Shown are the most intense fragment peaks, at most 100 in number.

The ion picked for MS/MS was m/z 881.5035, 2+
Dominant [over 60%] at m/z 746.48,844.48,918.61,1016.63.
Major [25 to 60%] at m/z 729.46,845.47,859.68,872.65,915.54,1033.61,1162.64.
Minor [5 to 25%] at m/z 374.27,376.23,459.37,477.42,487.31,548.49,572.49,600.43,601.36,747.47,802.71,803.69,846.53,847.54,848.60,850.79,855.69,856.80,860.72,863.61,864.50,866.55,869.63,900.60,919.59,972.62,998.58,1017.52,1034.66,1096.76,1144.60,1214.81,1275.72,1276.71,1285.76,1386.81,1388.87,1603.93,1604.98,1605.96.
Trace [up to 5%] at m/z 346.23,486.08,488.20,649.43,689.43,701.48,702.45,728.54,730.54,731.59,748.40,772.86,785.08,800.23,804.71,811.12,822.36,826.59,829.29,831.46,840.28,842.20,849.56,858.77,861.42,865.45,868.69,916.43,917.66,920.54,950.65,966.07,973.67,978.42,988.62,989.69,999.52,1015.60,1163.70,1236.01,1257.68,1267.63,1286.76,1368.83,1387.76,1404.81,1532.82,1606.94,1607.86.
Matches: {"(tmt)-GSILEDATPTATK(tmt)": 0.99}
Mods: a TMT 6/10/11-plex tag on the N-terminus and a TMT 6/10/11-plex tag on K13
Theoretical neutral mass: 1760.9926 Da
Mass error: -0.1 ppm
Cleavages seen: 11 of 12
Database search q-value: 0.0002
From protein: Signal-induced proliferation-associated 1-like protein 3 (SIPA1L3, O60292)
Residues: 561-573
Protein's organism: Homo sapiens
Precursor neutral mass: 1760.992 Da
Explained peaks: 376.23 is y1 +K(tmt); 477.42 is y2 +T; 548.49 is y3 +A; 649.43 is y4 +T; 746.48 is y5 +P; 847.54 is y6 +T; 918.61 is y7 +A; 1033.61 is y8 +D; 1162.64 is y9 +E; 1275.72 is y10 +L; 1388.87 is y11 +I; 374.27 is b2 +(tmt)-GS; 487.31 is b3 +I; 600.43 is b4 +L; 729.46 is b5 +E; 844.48 is b6 +D; 915.54 is b7 +A; 1016.63 is b8 +T; 1214.81 is b10 +PT; 1285.76 is b11 +A; 1386.81 is b12 +T; 728.54 is y5-H2O; 900.60 is y7-H2O; 1015.60 is y8-H2O; 1144.60 is y9-H2O; 998.58 is b8-H2O; 1267.63 is b11-H2O; 1368.83 is b12-H2O; 346.23 is a2; 572.49 is a4; 701.48 is a5; 988.62 is a8; 872.65 is precursor-H2O^2; 488.20 is b3 M+1; 601.36 is b4 M+1; 730.54 is b5 M+1; 747.47 is y5 M+1; 845.47 is b6 M+1; 848.60 is y6 M+1; 916.43 is b7 M+1; 919.59 is y7 M+1; 999.52 is b8-H2O M+1; 1017.52 is b8 M+1; 1034.66 is y8 M+1; 1163.70 is y9 M+1; 1276.71 is y10 M+1; 1286.76 is b11 M+1; 1387.76 is b12 M+1

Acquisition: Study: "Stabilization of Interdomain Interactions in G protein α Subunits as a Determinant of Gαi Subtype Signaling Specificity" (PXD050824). The sample originates from Homo sapiens. Proteolytic enzyme: trypsin. Fragment spectra were generated by CID and measured on Orbitrap Fusion. Expect fragment mass errors of up to 0.5 m/z.